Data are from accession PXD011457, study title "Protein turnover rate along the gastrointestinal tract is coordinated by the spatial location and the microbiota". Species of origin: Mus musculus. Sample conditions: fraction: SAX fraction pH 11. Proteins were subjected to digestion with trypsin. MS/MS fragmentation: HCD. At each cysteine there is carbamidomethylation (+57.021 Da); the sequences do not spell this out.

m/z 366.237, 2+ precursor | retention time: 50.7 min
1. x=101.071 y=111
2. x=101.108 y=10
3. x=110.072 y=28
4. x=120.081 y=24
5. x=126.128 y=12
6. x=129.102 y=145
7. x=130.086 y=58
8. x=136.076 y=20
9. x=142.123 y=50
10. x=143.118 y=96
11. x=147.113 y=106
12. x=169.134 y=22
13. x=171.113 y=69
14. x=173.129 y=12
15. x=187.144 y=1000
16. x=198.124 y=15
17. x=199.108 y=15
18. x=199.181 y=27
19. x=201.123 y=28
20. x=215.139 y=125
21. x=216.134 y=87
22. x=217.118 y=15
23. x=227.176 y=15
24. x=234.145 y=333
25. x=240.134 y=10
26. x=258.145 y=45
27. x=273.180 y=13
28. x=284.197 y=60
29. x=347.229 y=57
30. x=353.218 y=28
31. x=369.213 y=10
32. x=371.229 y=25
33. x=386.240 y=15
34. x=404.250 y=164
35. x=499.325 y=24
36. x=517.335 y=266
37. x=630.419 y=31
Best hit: TLLGLSK (very high, 99%)
Calculated mass: 730.4589 Da
Bond coverage: 6 of 6
Protein match: Nuclear pore complex protein Nup133 (Nup133, Q8R0G9)
Residues: 968-974
Stretches of unproven order: none
Peak labels:
1. x=101.071 y=111 = ?
2. x=101.108 y=10 = Imm-K
3. x=110.072 y=28 = ?
4. x=120.081 y=24 = ?
5. x=126.128 y=12 = ?
6. x=129.102 y=145 = y1-18
7. x=130.086 y=58 = y1-17
8. x=136.076 y=20 = ?
9. x=142.123 y=50 = ?
10. x=143.118 y=96 = int LG-28
11. x=147.113 y=106 = y1
12. x=169.134 y=22 = ?
13. x=171.113 y=69 = int LG
14. x=173.129 y=12 = int LS-28
15. x=187.144 y=1000 = a2
16. x=198.124 y=15 = ?
17. x=199.108 y=15 = ?
18. x=199.181 y=27 = int LL-28
19. x=201.123 y=28 = int LS
20. x=215.139 y=125 = b2
21. x=216.134 y=87 = y2-18
22. x=217.118 y=15 = y2-17
23. x=227.176 y=15 = int LL
24. x=234.145 y=333 = y2
25. x=240.134 y=10 = int GLS-18
26. x=258.145 y=45 = int GLS
27. x=273.180 y=13 = ?
28. x=284.197 y=60 = int LLG
29. x=347.229 y=57 = y3
30. x=353.218 y=28 = ?
31. x=369.213 y=10 = ?
32. x=371.229 y=25 = int LGLS
33. x=386.240 y=15 = y4-18
34. x=404.250 y=164 = y4
35. x=499.325 y=24 = y5-18
36. x=517.335 y=266 = y5
37. x=630.419 y=31 = y6